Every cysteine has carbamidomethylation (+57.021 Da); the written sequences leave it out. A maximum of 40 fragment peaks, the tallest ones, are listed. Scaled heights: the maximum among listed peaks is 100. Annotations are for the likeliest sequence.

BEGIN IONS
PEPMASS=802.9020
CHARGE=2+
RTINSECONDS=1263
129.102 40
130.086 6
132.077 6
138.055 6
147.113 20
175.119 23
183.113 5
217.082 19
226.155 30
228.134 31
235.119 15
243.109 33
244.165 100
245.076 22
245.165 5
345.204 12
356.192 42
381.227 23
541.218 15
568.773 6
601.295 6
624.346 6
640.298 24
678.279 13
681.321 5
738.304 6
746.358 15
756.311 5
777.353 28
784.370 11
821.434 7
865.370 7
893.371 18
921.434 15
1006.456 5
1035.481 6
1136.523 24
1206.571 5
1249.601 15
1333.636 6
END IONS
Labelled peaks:
m/z 147.113: y(1)
m/z 244.165: y(2)
m/z 381.227: y(3)
m/z 624.346: y(5)
m/z 784.370: y(6)
m/z 921.434: y(7)
m/z 1035.481: y(8)
m/z 1136.523: y(9)
m/z 568.773: y(9)++
m/z 1249.601: y(10)
m/z 746.358: y(12)++
m/z 228.134: b(2)
m/z 356.192: b(3)
m/z 821.434: b(7)
m/z 681.321: b(11)++
m/z 129.102: y(1)-H2O
m/z 130.086: y(1)-NH3
m/z 226.155: y(2)-H2O
m/z 1206.571: b(10)-H2O
m/z 235.119: HP internal
m/z 243.109: NQ internal
m/z 541.218: HCKD internal
Shortlist: {"INQLTNHCKDHPK": "99%"}
Monoisotopic mass: 1603.7889 Da | Intensity explained: 68% | From protein: Small ribosomal subunit protein uS15 (rpsO, Q73NW2) | Protein positions: 36-48 | Residues whose order the peaks leave open: K9-D10

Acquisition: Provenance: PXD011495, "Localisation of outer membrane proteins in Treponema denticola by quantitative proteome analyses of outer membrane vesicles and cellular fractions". The sample was obtained from Treponema denticola ATCC 35405. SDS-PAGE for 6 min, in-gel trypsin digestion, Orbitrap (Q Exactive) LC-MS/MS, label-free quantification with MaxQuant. The sample: strain: ATCC 35405. The peptides result from digestion with trypsin. Fragmentation: HCD; instrument: Q Exactive.